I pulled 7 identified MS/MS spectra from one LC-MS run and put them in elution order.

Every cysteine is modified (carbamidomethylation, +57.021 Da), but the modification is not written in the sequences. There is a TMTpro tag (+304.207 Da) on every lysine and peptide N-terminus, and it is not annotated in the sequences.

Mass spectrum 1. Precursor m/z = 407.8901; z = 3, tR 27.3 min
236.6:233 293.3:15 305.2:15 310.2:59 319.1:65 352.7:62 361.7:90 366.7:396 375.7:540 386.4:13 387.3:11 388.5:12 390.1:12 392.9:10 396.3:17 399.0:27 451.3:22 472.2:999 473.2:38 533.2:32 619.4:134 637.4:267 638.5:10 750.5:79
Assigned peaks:
472.2 y4
236.6 y4^2
637.4 b3
750.5 b4
375.7 b4^2
533.2 b2-NH3
619.4 b3-H2O
366.7 b4-H2O^2
473.2 y4 isotope
638.5 b3 isotope
Top hit: MNSLPAER
Confidence: 90%
Theoretical neutral mass: 1220.6508 Da
Mass error: -1.9 ppm
Intensity explained: 86%
Backbone bonds with an ion: 2 of 7
Protein match: Glycylpeptide N-tetradecanoyltransferase 1 (NMT1, P30419)
Position in protein: 81-88
Organism: Homo sapiens

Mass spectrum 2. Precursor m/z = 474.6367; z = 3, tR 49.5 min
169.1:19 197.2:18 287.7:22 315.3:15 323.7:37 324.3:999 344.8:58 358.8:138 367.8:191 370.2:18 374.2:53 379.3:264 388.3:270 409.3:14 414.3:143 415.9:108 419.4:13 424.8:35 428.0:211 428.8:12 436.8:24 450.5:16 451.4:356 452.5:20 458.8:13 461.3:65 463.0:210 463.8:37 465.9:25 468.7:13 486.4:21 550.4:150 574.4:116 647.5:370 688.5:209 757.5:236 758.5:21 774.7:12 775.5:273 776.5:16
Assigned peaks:
451.4 y1
550.4 y2
647.5 y3
324.3 y3^2
367.8 y4^2
424.8 y5^2
461.3 b2
574.4 b3
688.5 b4
344.8 b4^2
775.5 b5
388.3 b5^2
436.8 b6^2
486.4 b7^2
358.8 y4-H2O^2
415.9 y5-H2O^2
757.5 b5-H2O
379.3 b5-H2O^2
428.0 b6-H2O^2
452.5 y1 isotope
776.5 b5 isotope
Top hit: GVLNSPVK
Confidence: 99%
Theoretical neutral mass: 1420.8899 Da
Mass error: -1.1 ppm
Intensity explained: 85%
Backbone bonds with an ion: 6 of 7
Protein match: Protein transport protein Sec24C (SEC24C, P53992)
Position in protein: 858-865
Organism: Homo sapiens

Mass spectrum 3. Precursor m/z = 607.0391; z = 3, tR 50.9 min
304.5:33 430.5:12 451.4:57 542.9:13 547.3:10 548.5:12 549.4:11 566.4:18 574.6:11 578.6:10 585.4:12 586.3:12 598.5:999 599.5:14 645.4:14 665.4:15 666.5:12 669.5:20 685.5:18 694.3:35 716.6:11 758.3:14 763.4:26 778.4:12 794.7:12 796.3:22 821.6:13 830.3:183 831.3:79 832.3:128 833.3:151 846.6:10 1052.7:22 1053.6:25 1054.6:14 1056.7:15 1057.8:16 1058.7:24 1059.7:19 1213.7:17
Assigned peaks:
451.4 y1
304.5 y2^2
694.3 y10^2
Top hit: GALVAINPGDRK
Confidence: 90%
Theoretical neutral mass: 1818.0973 Da
Mass error: -1.0 ppm
Intensity explained: 6%
Backbone bonds with an ion: 3 of 11
Protein match: Thiopurine S-methyltransferase (TPMT, P51580)
Position in protein: 153-164
Organism: Homo sapiens

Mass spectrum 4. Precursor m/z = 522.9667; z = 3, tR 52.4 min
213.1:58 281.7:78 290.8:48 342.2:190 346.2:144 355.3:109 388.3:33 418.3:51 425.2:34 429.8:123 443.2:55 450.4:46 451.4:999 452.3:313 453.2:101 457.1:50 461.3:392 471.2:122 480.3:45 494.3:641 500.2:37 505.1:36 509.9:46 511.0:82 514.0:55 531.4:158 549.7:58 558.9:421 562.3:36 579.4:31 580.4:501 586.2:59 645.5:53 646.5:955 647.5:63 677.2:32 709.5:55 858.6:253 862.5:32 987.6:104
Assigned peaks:
451.4 y1
580.4 y2
290.8 y2^2
709.5 y3
355.3 y3^2
461.3 y5^2
418.3 b1
531.4 b2
646.5 b3
858.6 b5
429.8 b5^2
987.6 b6
494.3 b6^2
558.9 b7^2
562.3 y2-H2O
509.9 y6-H2O^2
452.3 y1 isotope
647.5 b3 isotope
Top hit: IIDPDEEK
Confidence: 99%
Theoretical neutral mass: 1565.8798 Da
Mass error: -1.0 ppm
Intensity explained: 79%
Backbone bonds with an ion: 6 of 7
Protein match: RING-type E3 ubiquitin-protein ligase PPIL2 (PPIL2, Q13356)
Position in protein: 181-188
Organism: Homo sapiens

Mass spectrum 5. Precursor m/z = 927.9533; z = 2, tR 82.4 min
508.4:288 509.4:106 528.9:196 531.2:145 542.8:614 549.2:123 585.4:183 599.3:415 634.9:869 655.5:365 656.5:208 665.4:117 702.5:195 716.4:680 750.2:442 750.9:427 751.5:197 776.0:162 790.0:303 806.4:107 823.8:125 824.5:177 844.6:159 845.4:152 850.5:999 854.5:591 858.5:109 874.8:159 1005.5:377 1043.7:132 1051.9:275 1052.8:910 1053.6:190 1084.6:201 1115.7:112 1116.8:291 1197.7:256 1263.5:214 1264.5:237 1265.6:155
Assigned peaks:
1005.5 y8
665.4 b3
850.5 b5
1084.6 b7
542.8 b7^2
1197.7 b8
599.3 b8^2
634.9 b9^2
716.4 b10^2
790.0 b11^2
854.5 b12^2
Top hit: CSLGQPHIAYFEE
Confidence: 99%
Theoretical neutral mass: 1853.8943 Da
Mass error: -1.2 ppm
Intensity explained: 45%
Backbone bonds with an ion: 8 of 12
Protein match: N-myc-interactor (NMI, Q13287)
Position in protein: 295-307
Organism: Homo sapiens

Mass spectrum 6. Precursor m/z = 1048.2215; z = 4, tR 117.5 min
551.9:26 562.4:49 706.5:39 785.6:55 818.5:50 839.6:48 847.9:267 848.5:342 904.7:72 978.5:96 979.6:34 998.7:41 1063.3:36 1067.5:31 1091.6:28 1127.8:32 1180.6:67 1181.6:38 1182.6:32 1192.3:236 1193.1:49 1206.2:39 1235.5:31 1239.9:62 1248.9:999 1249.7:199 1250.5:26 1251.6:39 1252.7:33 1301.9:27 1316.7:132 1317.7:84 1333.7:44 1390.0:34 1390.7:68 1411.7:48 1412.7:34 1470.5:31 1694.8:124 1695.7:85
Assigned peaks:
818.5 y7
978.5 y8
1091.6 y9
1251.6 y10
1411.7 y11
706.5 y11^2
1694.8 y13
847.9 y13^2
904.7 y14^2
562.4 b3
1316.7 b10
785.6 b12^2
998.7 b16^2
1063.3 b17^2
1127.8 b18^2
1192.3 b19^2
1248.9 b20^2
979.6 y8 isotope
1252.7 y10 isotope
1317.7 b10 isotope
1412.7 y11 isotope
1695.7 y13 isotope
Top hit: GAEPEAQDVDPRPEAEEEELPWCCICNEDATLR
Confidence: 90%
Theoretical neutral mass: 4188.8635 Da
Mass error: -1.6 ppm
Intensity explained: 69%
Backbone bonds with an ion: 13 of 32
Protein match: Abscission/NoCut checkpoint regulator (ZFYVE19, Q96K21)
Position in protein: 399-431
Organism: Homo sapiens

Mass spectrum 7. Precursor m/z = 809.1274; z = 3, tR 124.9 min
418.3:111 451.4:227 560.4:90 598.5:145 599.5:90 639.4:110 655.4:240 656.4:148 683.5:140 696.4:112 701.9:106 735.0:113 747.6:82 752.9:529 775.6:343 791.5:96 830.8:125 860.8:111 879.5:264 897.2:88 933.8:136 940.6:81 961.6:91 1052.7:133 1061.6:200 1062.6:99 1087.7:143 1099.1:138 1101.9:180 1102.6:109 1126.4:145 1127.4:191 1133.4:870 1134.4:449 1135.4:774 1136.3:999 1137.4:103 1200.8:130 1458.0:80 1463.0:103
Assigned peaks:
560.4 y5
747.6 y10^2
1061.6 b7
933.8 b11^2
1126.4 b15^2
791.5 a5
1062.6 b7 isotope
Top hit: SLENAIEWSVKSGQIR
Confidence: 90%
Theoretical neutral mass: 2424.3622 Da
Mass error: -0.8 ppm
Intensity explained: 10%
Backbone bonds with an ion: 4 of 15
Protein match: Protein phosphatase methylesterase 1 (PPME1, Q9Y570)
Position in protein: 207-222
Organism: Homo sapiens

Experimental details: Origin (species): Homo sapiens. HEK293T lysate mixed with EGTA, CaCl2, MgCl2 or both, heated 42-62 °C, soluble fraction collected; reduced, alkylated, SP3 cleanup, LysC/trypsin digestion, TMTpro labelling, fractionation; Orbitrap Eclipse LC-MS/MS. The proteins underwent trypsin digestion. Peptides were fragmented with CID and the spectra were recorded on Orbitrap Eclipse. Fragment m/z values are accurate only to about 0.5.